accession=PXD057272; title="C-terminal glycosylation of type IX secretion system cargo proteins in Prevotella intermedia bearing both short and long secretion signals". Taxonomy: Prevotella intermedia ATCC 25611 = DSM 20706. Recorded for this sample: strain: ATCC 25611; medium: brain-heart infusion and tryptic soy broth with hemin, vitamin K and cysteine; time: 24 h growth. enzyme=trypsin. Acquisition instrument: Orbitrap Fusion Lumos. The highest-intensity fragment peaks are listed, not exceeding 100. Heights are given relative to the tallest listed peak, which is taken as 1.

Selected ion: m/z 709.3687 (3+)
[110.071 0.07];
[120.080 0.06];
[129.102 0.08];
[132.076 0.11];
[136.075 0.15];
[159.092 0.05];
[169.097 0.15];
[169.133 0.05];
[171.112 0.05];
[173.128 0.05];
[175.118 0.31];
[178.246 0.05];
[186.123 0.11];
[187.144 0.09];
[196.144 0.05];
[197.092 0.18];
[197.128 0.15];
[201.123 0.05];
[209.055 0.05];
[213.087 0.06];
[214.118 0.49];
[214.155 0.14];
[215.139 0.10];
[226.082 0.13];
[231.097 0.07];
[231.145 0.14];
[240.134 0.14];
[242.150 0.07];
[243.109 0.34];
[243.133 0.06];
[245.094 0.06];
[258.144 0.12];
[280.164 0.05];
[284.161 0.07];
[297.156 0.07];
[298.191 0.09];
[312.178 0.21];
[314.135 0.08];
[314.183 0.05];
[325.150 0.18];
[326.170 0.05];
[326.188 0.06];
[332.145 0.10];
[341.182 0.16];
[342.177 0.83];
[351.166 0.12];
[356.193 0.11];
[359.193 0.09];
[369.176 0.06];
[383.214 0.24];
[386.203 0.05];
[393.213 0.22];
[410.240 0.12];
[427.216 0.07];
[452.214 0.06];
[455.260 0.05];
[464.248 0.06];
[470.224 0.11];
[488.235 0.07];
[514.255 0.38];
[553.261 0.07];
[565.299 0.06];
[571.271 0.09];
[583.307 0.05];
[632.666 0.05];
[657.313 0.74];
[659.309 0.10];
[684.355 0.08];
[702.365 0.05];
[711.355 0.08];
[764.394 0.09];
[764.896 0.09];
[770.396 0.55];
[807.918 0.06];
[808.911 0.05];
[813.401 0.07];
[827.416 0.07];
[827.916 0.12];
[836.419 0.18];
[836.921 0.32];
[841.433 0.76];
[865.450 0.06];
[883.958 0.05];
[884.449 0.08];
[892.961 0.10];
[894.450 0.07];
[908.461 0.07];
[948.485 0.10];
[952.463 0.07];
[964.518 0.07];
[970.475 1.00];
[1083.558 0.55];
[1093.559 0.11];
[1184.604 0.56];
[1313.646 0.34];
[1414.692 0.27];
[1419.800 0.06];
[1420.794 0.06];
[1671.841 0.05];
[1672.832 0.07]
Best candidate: VNQIGSLTETLEAIE(me)MAHR
Confidence: high
Mods: methylation on E15
Molecular formula: C90H152N26O31S
Calculated mass: 2125.0838 Da
Share of listed intensity explained: 75%
Bond coverage: 17 of 18
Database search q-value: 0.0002
Source protein: Enolase (eno, A0A2A6EF08)
Observed mass: 2125.084 Da
Annotated peaks:
970.475,y8
342.177,b3
841.433,y7
657.313,y5
1184.604,y10
770.396,y6
1083.558,y9
214.118,b2
514.255,y4
243.109,int(NQ)
1313.646,y11
836.921,y15 2+ isotope
175.118,y1
1414.692,y12
383.214,y3
312.178,y2
325.150,b3-NH3
836.419,y15 2+
197.092,b2-NH3
197.128,int(LT-H2O)
214.155,int(QI-CO)
240.134,int(IGS-H2O)
827.916,y15-H2O 2+ isotope
258.144,int(IGS)
186.123,a2
356.193,int(NQI)
215.139,int(LT)
948.485,y17-NH3 2+
332.145,int(TET)
892.961,y16 2+
187.144,int(LT-CO)
764.896,y13 2+ isotope
359.193,int(GSLT)
764.394,y13 2+
314.135,int(TET-H2O)
884.449,y16-NH3 2+
827.416,y15-H2O 2+
110.071,immonium H
952.463,y8-H2O
231.097,int(TE)
1672.832,y15 isotope
242.150,int(QI)
243.133,int(LE)
807.918,y14 2+
213.087,int(TE-H2O)
201.123,int(SL)
386.203,int(QIGS)
314.183,a3
171.112,int(IG)
1671.841,y15
173.128,int(SL-CO)
455.260,b4
883.958,y16-H2O 2+